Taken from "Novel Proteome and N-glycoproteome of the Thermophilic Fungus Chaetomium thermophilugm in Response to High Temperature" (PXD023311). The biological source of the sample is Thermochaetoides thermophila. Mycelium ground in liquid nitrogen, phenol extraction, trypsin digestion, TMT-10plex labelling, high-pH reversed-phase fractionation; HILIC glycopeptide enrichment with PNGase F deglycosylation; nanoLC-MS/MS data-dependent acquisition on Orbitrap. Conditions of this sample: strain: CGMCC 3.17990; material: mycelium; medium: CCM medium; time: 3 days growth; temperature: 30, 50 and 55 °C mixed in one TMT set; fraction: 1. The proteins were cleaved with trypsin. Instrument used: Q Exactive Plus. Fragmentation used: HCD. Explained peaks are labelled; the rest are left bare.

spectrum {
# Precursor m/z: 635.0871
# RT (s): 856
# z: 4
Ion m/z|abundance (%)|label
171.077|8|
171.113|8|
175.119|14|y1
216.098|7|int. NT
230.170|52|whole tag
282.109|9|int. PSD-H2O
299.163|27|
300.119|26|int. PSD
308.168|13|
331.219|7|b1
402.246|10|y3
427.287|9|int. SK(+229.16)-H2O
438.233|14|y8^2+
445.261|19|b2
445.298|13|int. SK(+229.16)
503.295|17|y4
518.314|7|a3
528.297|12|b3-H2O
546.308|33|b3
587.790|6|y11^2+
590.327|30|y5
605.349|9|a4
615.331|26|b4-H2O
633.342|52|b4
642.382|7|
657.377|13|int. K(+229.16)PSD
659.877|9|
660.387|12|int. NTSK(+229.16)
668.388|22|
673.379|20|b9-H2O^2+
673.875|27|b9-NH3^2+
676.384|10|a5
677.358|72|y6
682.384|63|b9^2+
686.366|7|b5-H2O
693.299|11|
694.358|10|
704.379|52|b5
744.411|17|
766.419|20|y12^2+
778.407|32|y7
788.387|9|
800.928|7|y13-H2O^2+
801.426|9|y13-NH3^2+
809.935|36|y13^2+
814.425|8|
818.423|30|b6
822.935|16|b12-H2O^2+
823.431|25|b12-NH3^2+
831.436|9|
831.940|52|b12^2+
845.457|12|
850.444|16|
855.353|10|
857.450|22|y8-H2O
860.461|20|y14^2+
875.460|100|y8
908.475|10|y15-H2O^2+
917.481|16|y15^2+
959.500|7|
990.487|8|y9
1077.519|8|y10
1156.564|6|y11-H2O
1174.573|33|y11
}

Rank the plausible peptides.
(+229.16)-TNTSANTSK(+229.16)PSDPTSSTINR
Certainty: 0.99

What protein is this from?
Copper-exporting ATPase-like protein (CTHT_0043360, G0S8T9, Chaetomium thermophilum), residues 1758 to 1777.

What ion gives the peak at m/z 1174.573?
Ion y11 is the peak at m/z 1174.573: the last 11 residues (PSDPTSSTINR), charge 1+.